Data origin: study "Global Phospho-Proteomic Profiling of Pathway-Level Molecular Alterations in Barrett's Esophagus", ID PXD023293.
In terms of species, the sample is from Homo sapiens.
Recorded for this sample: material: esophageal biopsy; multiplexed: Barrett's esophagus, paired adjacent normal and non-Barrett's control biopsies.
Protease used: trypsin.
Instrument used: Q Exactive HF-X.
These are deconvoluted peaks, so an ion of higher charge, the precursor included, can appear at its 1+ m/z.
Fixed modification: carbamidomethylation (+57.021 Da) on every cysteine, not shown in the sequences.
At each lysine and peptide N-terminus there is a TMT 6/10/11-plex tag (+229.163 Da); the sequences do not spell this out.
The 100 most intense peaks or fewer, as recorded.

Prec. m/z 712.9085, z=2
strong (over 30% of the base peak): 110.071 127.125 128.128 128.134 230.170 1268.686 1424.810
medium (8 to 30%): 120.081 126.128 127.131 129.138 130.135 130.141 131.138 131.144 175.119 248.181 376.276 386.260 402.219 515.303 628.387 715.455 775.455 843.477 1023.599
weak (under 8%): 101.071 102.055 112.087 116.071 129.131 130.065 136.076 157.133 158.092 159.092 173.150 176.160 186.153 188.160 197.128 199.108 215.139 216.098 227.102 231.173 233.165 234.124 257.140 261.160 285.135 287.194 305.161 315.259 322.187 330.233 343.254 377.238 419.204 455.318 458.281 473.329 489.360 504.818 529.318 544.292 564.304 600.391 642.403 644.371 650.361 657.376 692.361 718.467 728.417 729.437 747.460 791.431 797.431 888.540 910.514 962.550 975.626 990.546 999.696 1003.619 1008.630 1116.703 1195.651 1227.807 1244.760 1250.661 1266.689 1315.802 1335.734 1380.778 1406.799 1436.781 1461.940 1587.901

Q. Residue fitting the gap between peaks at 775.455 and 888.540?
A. The spacing comes out at 113.085. That corresponds to leucine or isoleucine (L/I), residue mass 113.084.

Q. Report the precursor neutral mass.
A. By the relation M = (m/z − 1.00728) × 2, M is 1423.802 Da.

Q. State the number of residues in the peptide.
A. Length: 10 residues.

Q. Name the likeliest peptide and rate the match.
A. GDLLFLTNFR
How sure: 99%

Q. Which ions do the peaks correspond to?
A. y1 +R (175.119) | y2 +F (322.187) | y5 +LTN (650.361) | y6 +F (797.431) | y7 +L (910.514) | y8 +L (1023.599) | b1 +G (287.194) | b2 +D (402.219) | b3 +L (515.303) | b4 +L (628.387) | b5 +F (775.455) | b6 +L (888.540) | y1-NH3 (158.092) | y2-NH3 (305.161) | y3-NH3 (419.204) | a4 (600.391) | a5 (747.460) | p (1424.810) | imm. R-NH3 (112.087) | imm. F (120.081) | whole tag (230.170) | reporter ion (126.128) | reporter ion (127.125) | reporter ion (127.131) | reporter ion (128.128) | reporter ion (128.134) | reporter ion (129.131) | reporter ion (129.138) | reporter ion (130.135) | reporter ion (130.141) | reporter ion (131.138) | reporter ion (131.144) | whole tag iso1 (231.173)

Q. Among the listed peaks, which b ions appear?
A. b1, b2, b3, b4, b5 and b6.

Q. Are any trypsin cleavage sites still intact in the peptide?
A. No missed sites.